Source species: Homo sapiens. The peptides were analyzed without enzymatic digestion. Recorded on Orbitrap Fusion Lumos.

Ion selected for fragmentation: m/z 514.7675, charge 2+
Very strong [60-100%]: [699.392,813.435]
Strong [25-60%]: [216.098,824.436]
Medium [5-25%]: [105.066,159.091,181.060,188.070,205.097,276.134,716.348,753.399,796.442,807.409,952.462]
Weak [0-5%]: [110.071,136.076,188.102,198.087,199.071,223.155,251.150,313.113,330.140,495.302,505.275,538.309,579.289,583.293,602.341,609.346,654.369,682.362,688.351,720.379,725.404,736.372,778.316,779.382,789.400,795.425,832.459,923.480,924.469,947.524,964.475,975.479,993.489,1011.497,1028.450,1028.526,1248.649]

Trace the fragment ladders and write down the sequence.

For precursor m/z 514.7675 and charge 2+: neutral mass 1027.520 Da.

y ladder as read from the C-terminus, with water plus a proton (19.018) as the base:
y1 205.097: +186.079 = W
y2 276.134: +71.037 = A
y? 602.341: +326.207 = an unresolved gap
y? 699.392: +97.051 = P
y? 813.435: +114.043 = N
What is left from the last y ion to MH+: 215.09 = a gap, perhaps N + T, or Q + S

With a proton (1.007) as the starting point, the b ladder from the N-terminus reads:
b2 216.098: +215.091 = a gap, perhaps N + T, or Q + S
b3 330.140: +114.042 = N
b5 583.293: +253.153 = a gap, perhaps P + R
b6 682.362: +99.069 = V
b7 753.399: +71.037 = A
b8 824.436: +71.037 = A
Delta (MH+ - H2O - last b): 186.08 = W

From b 583.293, y 602.341 and the neutral mass: 156.10 = R

Combined: {215.091}NPRVAAW. These steps give only the mass of each gap.

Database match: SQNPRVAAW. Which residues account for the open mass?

215.091 Da is SQ, whose residues add up to 215.091.
Calculated mass 1027.520 Da; observed 1027.520 Da.

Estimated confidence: 99%
Fragment matches:
205.097 y1
276.134 y2
602.341 y5
699.392 y6
813.435 y7
216.098 b2
330.140 b3
583.293 b5
682.362 b6
753.399 b7
824.436 b8
924.469 y8-NH3
198.087 b2-H2O
199.071 b2-NH3
313.113 b3-NH3
736.372 b7-NH3
807.409 b8-NH3
188.102 a2
654.369 a6
725.404 a7
796.442 a8
1028.526 parent
495.302 internal-PRVAA
159.091 W immonium